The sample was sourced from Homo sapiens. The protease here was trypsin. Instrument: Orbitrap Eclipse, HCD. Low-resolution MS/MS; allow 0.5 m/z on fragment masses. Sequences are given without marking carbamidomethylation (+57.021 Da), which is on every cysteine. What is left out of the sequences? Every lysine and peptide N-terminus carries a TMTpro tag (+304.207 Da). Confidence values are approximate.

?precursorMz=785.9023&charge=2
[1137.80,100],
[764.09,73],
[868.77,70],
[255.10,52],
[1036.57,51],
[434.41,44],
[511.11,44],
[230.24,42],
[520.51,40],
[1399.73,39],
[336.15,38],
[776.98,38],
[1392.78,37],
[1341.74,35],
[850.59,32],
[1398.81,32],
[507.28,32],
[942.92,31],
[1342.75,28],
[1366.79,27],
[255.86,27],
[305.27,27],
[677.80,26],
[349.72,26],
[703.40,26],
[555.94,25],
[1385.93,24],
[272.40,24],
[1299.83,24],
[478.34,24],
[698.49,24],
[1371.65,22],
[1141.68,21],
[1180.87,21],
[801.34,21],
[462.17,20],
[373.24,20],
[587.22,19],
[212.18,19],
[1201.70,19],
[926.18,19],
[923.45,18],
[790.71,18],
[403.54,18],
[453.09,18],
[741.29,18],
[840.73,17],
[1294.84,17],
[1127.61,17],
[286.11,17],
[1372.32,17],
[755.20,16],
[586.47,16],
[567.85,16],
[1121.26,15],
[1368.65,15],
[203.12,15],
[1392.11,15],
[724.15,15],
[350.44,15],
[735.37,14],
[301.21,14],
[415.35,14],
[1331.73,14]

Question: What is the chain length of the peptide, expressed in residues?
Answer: Its length is 10 residues.

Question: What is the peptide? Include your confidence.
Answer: ETWFWSGTPR [99%]

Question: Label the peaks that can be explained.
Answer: 272.40 is y(2), 373.24 is y(3), 434.41 is b(1), 507.28 is a(2), 703.40 is y(6), 776.98 is parent-H2O^2+, 840.73 is a(4), 850.59 is y(7), 868.77 is b(4), 1036.57 is y(8), 1137.80 is y(9), 1141.68 is b(6), 1299.83 is b(8)

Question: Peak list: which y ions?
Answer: y2, y3, y6, y7, y8 and y9.

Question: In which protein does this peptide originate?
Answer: Lysyl oxidase homolog 4 (LOXL4, Q96JB6), residues 477 to 486.

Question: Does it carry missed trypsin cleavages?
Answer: Zero missed sites.